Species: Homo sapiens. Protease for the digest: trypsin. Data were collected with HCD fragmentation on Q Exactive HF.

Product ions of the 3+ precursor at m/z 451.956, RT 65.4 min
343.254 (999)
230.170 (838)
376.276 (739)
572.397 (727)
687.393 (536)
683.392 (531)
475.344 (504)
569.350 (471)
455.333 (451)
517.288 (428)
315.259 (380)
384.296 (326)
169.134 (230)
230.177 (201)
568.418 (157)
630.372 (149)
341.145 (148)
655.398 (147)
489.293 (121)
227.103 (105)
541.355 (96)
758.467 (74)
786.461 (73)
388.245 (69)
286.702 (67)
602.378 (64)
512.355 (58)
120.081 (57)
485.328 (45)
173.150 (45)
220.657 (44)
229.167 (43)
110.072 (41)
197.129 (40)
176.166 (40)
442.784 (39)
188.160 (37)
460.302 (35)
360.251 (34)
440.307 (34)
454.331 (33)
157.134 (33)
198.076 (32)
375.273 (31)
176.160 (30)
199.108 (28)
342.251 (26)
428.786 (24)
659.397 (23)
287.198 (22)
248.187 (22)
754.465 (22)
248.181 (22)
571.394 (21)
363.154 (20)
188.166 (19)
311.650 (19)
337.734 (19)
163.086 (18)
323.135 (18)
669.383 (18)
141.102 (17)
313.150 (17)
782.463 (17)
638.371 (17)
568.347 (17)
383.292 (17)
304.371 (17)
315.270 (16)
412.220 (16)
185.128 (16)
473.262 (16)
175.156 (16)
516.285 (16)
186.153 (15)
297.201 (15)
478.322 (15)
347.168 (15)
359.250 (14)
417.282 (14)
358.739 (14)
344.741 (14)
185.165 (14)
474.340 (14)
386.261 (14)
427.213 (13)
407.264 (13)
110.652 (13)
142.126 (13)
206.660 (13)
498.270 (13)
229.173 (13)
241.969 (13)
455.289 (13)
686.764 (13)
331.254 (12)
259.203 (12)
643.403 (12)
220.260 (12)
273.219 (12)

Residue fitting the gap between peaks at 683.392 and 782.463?
Here the gap is 99.071, a match for valine (V) with its residue mass of 99.068.

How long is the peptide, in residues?
It contains 8 residues.

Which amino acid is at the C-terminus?
Lysine (K)

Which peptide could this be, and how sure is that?
[+229.1629]-IPENVPVK[+229.1629] - 99%

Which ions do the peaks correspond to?
internal VP-CO at 169.134; internal VP at 197.129; internal PE-CO at 199.108; internal PE at 227.103; intact tag at 230.170; y3^2+ at 286.702; a1 at 315.259; internal PEN-H2O at 323.135; internal PEN at 341.145; b1 at 343.254; y1-NH3 at 359.250; y1 at 376.276; b2 at 440.307; y2 at 475.344; a3 at 541.355; b3 at 569.350; y3 at 572.397; a4 at 655.398; b4 at 683.392; a5 at 754.465; b5 at 782.463

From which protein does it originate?
Charged multivesicular body protein 6 (CHMP6, Q96FZ7), residues 182 to 189.

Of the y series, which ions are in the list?
y1, y2 and y3.